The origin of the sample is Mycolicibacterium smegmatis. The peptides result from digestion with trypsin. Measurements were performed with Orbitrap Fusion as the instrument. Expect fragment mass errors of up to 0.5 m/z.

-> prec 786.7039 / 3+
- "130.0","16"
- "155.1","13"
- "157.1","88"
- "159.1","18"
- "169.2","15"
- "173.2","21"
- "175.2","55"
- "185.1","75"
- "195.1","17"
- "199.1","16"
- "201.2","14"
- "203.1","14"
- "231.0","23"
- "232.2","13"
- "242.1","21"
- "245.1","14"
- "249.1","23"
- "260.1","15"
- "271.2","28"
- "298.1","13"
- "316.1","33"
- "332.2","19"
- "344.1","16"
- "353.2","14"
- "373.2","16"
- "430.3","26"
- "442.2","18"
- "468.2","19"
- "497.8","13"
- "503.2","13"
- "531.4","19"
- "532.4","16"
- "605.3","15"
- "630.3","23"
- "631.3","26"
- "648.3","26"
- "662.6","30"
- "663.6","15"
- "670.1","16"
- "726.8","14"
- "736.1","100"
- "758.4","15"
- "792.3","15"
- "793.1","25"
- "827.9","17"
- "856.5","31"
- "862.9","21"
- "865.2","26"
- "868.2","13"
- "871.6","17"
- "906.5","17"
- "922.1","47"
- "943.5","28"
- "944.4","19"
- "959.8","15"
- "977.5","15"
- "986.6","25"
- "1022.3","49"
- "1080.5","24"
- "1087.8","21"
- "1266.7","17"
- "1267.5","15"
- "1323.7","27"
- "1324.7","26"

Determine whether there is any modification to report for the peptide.
None to report.

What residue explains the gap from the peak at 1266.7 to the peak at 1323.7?
Here the gap is 57.0, a match for glycine (G) with its residue mass of 57.0.

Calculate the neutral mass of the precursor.
With 1.00728 as the proton mass, (m/z − 1.00728) × 3 = 2357.090 Da.

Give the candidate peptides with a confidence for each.
ALMAETSAIFGGEHSAHYYFR (prob. 0.99)

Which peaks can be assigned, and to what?
157.1  a2 or y1-H2O
175.2  y1
185.1  b2
298.1  b3-H2O
316.1  b3
442.2  y11+++
605.3  y9++
630.3  y4-H2O
648.3  y4
662.6  y11++
736.1  y12++
792.3  y13++
827.9  y14++
856.5  y6
871.6  y15++
922.1  y16++
943.5  y7
944.4  y7 13C
977.5  y17-H2O++
986.6  y17++
1022.3  y18++
1080.5  y8
1087.8  y19++
1266.7  y10
1267.5  y10 13C
1323.7  y11
1324.7  y11 13C

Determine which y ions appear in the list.
y1, y4, y6, y7, y8, y9, y10, y11, y12, y13, y14, y15, y16, y17, y18 and y19.

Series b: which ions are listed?
b2 and b3.